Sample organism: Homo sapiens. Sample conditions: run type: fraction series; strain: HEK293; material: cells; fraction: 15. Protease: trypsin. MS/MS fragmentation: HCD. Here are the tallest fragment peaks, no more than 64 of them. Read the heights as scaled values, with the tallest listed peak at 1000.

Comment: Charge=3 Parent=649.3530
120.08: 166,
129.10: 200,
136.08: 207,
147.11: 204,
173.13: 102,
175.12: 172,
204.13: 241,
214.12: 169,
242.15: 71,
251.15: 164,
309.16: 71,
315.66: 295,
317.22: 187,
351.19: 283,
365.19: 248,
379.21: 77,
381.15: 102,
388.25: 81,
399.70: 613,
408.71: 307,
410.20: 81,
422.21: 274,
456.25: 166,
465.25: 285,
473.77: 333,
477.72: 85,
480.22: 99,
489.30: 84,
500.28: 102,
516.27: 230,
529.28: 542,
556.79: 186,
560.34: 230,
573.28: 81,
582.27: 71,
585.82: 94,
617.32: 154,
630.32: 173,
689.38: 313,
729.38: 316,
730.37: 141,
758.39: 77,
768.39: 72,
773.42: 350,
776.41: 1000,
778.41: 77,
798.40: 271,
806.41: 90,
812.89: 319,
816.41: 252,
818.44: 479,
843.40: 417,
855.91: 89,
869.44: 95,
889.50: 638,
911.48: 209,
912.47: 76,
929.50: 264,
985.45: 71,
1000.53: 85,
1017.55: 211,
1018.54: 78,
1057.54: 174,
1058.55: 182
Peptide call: LHQHNVSLQLSEATALGK (prob. 0.99)
Formula: C84H140N26O27
Calculated mass: 1945.0381 Da
Mass error: -0.5 ppm
Intensity explained: 63%
Bonds covered: 16 of 17
Neutral mass: 1945.037 Da
Matched peaks: 129.10: y1-H2O | 147.11: y1 | 204.13: y2 | 214.12: int. NV | 242.15: int. LQ | 251.15: b2 | 315.66: b5²⁺ | 317.22: y3 | 365.19: b6²⁺ | 379.21: b3 | 388.25: y4 | 399.70: b7-H2O²⁺ | 408.71: b7²⁺ | 456.25: b8-H2O²⁺ | 465.25: b8²⁺ | 489.30: y5 | 500.28: y10-H2O²⁺ | 516.27: b4 | 529.28: b9²⁺ | 560.34: y6 | 585.82: b10²⁺ | 630.32: b5 | 689.38: y7 | 729.38: b6 | 776.41: y8 | 798.40: b7-H2O | 806.41: b15-H2O²⁺ | 816.41: b7 | 889.50: y9 | 911.48: b8-H2O | 912.47: b8-NH3 | 929.50: b8 | 1000.53: y10-NH3 | 1017.55: y10